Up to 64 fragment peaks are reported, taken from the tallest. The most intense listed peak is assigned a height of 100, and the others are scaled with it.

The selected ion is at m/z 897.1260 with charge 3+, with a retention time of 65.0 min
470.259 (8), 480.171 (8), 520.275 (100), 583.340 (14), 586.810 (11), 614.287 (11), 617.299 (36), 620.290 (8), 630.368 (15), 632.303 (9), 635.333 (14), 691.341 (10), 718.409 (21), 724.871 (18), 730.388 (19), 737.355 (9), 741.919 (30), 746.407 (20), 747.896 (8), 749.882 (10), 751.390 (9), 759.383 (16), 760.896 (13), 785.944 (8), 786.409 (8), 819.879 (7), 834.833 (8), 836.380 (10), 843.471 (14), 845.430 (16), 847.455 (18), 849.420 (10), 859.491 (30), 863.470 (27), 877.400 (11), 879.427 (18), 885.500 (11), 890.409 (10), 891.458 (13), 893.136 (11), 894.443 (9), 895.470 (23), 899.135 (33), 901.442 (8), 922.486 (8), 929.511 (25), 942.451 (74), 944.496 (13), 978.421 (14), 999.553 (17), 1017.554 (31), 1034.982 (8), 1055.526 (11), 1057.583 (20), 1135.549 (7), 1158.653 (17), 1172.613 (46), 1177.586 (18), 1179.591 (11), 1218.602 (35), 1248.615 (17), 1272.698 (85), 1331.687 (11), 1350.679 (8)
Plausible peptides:
1. NLFHAVYVIDPATAC(+57.02)GLESIETLR, high
PTMs: carbamidomethylation on C15 | Elemental formula: C120H189N31O37S | Intensity explained: 23% | Bond coverage: 10 of 23
Labelled peaks: 586.810 = b10^2, 635.333 = b11^2, 718.409 = y6, 747.896 = b14-H2O^2, 759.383 = y14^2, 845.430 = b7, 847.455 = y7, 891.458 = parent-NH3^3, 944.496 = b8, 999.553 = y9-H2O, 1017.554 = y9, 1057.583 = b9, 1172.613 = b10, 1177.586 = y10, 1248.615 = y11

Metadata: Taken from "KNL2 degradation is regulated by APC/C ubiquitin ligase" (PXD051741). Sample from Arabidopsis thaliana. The study asks how the kinetochore protein KNL2 is degraded in Arabidopsis and tests the role of the APC/C ubiquitin ligase. Tagged KNL2 was affinity-purified from Arabidopsis suspension cells, and the co-purified proteins were identified by gel-based LC-MS/MS to find interaction partners, including ubiquitin-pathway proteins. The sample: extract: IgG bead affinity purification, in-gel tryptic digest. Proteolytic enzyme: trypsin. The experiment used maXis as its mass spectrometer.